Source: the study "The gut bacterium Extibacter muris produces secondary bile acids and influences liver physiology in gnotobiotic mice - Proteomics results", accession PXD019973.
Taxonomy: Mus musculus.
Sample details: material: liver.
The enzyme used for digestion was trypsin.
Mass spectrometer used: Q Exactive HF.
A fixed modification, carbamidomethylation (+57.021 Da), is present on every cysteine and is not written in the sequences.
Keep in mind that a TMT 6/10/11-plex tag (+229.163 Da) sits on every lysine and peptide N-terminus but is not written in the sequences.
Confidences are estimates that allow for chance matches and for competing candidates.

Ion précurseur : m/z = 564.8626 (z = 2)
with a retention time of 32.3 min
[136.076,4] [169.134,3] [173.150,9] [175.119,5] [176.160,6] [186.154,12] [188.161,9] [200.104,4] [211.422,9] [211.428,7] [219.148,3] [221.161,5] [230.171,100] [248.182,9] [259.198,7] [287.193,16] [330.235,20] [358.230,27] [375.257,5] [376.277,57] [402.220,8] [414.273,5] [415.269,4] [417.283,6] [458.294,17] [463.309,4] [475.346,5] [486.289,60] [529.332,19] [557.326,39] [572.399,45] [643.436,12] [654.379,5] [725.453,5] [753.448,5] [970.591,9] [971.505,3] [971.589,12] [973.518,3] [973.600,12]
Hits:
- GAQAPVK (confidence 99%)
Calculated mass: 1127.7068 Da; Cleavages seen: 6 of 6; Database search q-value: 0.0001
What each peak is: [(376.277, "y1"), (475.346, "y2"), (572.399, "y3"), (643.436, "y4"), (287.193, "b1"), (358.230, "b2"), (486.289, "b3"), (557.326, "b4"), (654.379, "b5"), (753.448, "b6"), (259.198, "a1"), (330.235, "a2"), (458.294, "a3"), (529.332, "a4"), (725.453, "a6"), (200.104, "int. AQ"), (230.171, "intact tag")]